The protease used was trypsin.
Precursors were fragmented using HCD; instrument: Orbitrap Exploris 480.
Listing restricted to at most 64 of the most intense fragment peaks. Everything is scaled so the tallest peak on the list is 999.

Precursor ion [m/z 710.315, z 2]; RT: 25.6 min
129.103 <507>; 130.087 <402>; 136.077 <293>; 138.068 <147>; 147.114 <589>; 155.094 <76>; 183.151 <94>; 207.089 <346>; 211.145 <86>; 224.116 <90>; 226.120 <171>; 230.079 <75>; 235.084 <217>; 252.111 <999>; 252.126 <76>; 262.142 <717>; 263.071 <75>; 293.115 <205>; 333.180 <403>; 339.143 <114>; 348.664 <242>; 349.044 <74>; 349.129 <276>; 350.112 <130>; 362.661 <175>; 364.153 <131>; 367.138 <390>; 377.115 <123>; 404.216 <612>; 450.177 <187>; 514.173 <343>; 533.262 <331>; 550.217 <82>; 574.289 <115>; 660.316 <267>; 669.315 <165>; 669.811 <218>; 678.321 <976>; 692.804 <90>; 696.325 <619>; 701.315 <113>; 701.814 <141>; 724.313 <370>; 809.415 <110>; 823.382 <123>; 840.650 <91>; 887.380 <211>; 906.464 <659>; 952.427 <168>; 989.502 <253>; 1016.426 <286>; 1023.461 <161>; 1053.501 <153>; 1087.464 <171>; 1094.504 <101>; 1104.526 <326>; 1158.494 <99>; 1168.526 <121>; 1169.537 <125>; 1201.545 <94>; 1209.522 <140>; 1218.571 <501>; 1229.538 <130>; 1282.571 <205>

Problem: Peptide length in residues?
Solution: Its length is 12 residues.

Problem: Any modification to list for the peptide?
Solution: Yes, it is modified: oxidation on M4.

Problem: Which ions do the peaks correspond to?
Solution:
| m/z | ion |
|---|---|
| 147.114 | y1+ |
| 262.142 | y2+ |
| 333.180 | y3+ |
| 404.216 | y4+ |
| 533.262 | y5+ |
| 696.325 | y6+ |
| 348.664 | y6++ |
| 809.415 | y7+ |
| 906.464 | y8+ |
| 1053.501 | y9+ |
| 1168.526 | y10+ |
| 1282.571 | y11+ |
| 252.111 | b2+ |
| 367.138 | b3+ |
| 514.173 | b4+ |
| 724.313 | b6+ |
| 362.661 | b6++ |
| 887.380 | b7+ |
| 1016.426 | b8+ |
| 1087.464 | b9+ |
| 1158.494 | b10+ |
| 129.103 | y1-H2O+ |
| 130.087 | y1-NH3+ |
| 678.321 | y6-H2O+ |
| 989.502 | y9-CH4SO+ |
| 1104.526 | y10-CH4SO+ |
| 1218.571 | y11-CH4SO+ |
| 235.084 | b2-NH3+ |
| 349.129 | b3-H2O+ |
| 350.112 | b3-NH3+ |
| 450.177 | b4-CH4SO+ |
| 660.316 | b6-CH4SO+ |
| 823.382 | b7-CH4SO+ |
| 952.427 | b8-CH4SO+ |
| 1023.461 | b9-CH4SO+ |
| 1094.504 | b10-CH4SO+ |
| 1209.522 | b11-CH4SO+ |
| 224.116 | a2+ |
| 339.143 | a3+ |
| 701.315 | precursor-H2O++ |
| 183.151 | internal PI-CO |
| 211.145 | internal PI |
| 230.079 | internal ND |
| 263.071 | internal DM[Oxidation] |
| 293.115 | internal YE |
| 364.153 | internal YEA |
| 377.115 | internal NDM[Oxidation] |
| 574.289 | internal PIYEA |
| 136.077 | immonium Y |
| 701.814 | precursor-H2O++ isotope |
| 1169.537 | y10+ isotope |

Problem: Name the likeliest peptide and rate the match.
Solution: HNDM[Oxidation]PIYEAADK
ID confidence: near certain

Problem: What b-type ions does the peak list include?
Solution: b2, b3, b4, b6, b7, b8, b9 and b10.

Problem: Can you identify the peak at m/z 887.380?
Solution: m/z 887.380 is b7+: the first 7 residues (HNDMPIY), charge 1+.

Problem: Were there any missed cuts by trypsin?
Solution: No missed cleavages.

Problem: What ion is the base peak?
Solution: m/z 252.111 is assigned as b2+, that is, the first 2 residues (HN), charge 1+.